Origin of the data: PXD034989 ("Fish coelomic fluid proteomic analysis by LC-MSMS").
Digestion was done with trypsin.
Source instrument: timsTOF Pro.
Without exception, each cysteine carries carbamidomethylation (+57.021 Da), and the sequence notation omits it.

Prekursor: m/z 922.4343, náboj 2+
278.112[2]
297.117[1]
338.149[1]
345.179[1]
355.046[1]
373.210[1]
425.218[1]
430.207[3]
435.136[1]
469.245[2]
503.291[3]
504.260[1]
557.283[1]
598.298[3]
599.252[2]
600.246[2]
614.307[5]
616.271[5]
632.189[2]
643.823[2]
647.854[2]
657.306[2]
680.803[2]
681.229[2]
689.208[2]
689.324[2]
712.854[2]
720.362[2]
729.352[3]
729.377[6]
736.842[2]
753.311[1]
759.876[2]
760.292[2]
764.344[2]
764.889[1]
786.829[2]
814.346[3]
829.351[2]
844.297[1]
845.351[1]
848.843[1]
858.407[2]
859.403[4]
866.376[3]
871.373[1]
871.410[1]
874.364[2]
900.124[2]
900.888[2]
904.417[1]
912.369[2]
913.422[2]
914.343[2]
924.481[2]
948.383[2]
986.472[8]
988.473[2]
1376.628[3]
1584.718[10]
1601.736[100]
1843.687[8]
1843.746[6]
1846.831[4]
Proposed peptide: LEPQFGGEPCPETVQR
Match confidence: fairly high
Mods: only the fixed ones | Calculated mass: 1842.8570 Da | Intensity explained: 59% | Cleavages seen: 6 of 15 | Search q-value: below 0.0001 | Neutral mass: 1842.854 Da | Residues the ladder does not order: L1-E2, P3-Q4, F5-G7, P9-C10, P11-E12, T13-R16
Annotated peaks: 430.207 -> int PQFG; 503.291 -> y(4); 598.298 -> b(5)-NH3; 616.271 -> int PQFGGE; 729.352 -> b(7); 729.377 -> y(6); 858.407 -> b(8); 871.410 -> y(7)-H2O; 913.422 -> precursor-H2O(2+); 986.472 -> y(8); 1376.628 -> y(12); 1584.718 -> y(14)-NH3; 1601.736 -> y(14)